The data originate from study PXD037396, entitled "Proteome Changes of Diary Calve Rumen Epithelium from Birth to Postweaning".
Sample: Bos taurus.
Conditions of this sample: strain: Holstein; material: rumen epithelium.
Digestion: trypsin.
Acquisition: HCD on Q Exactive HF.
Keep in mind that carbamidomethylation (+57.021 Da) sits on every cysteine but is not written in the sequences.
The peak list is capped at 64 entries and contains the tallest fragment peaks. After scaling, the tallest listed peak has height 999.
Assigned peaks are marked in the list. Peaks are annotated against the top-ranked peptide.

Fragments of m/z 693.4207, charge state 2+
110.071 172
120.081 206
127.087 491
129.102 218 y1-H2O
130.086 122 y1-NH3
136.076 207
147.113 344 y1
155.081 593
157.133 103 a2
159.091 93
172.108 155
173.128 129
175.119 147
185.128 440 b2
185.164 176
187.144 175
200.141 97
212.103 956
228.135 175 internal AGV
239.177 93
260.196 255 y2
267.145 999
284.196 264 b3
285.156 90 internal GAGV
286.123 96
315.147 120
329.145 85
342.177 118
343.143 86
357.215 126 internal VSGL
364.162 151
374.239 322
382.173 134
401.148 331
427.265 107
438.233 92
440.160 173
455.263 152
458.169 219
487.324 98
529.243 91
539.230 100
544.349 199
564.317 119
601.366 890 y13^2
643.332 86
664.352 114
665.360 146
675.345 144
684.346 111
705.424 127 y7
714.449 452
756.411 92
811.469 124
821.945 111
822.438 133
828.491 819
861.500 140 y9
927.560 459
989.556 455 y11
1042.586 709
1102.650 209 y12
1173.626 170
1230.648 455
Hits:
#1 IAVIGAGVSGLTSIK - 0.99
Modified residues: none; Theoretical neutral mass: 1384.8290 Da; Error: -1.5 ppm; Backbone bonds with an ion: 7 of 14; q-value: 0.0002; Protein: Flavin-containing monooxygenase 5 (FMO5, A6QLN7); Location: 6-20; Observed mass: 1384.827 Da; Order not shown by the fragments: I1-A2, G5-A6, G7-V8, S9-S13
Further peaks fit a co-eluting peptide: GPGMDVNLGGLNLK, 2+, precursor 692.87. Ions: 155.081 [b2]; 212.103 [b3]; 343.143 [b4]; 374.239 [y3]; 458.169 [b5]; 487.324 [y4]; 544.349 [y5]; 714.449 [y7]; 828.491 [y8]; 927.560 [y9]; 1042.586 [y10]; 1173.626 [y11]; 1230.648 [y12]